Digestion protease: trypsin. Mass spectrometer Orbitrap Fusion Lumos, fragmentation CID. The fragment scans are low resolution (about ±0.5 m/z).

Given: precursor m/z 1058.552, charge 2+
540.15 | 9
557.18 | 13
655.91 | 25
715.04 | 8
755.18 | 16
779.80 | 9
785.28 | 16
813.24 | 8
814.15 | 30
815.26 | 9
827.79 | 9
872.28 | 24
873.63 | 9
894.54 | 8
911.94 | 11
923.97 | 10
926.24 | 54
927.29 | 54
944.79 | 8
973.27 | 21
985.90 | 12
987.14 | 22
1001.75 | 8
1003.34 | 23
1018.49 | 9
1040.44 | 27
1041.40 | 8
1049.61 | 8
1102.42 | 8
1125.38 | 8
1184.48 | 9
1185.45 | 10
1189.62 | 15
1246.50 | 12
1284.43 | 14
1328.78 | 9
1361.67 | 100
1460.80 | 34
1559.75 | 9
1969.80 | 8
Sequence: AVVDGDVVN[Deamidated]GSVMSGQIAGLVK - confident, 99%
Modified residues: deamidation on N9 | Formula: C90H154N24O32S | Calculated monoisotopic mass: 2115.0882 Da | Matched intensity: 49% | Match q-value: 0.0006 | Order taken from the database: A1-V2, D4-D6, G15-V21
Annotated peaks:
1361.67 y14
1460.80 y15
655.91 b7
872.28 y9
1003.34 y10
973.27 y20²⁺
755.18 b8
785.28 y8
1189.62 y12
557.18 b6
1246.50 y13
923.97 y19²⁺
1559.75 y16
1969.80 b21
1102.42 y11
1049.61 precursor-H2O²⁺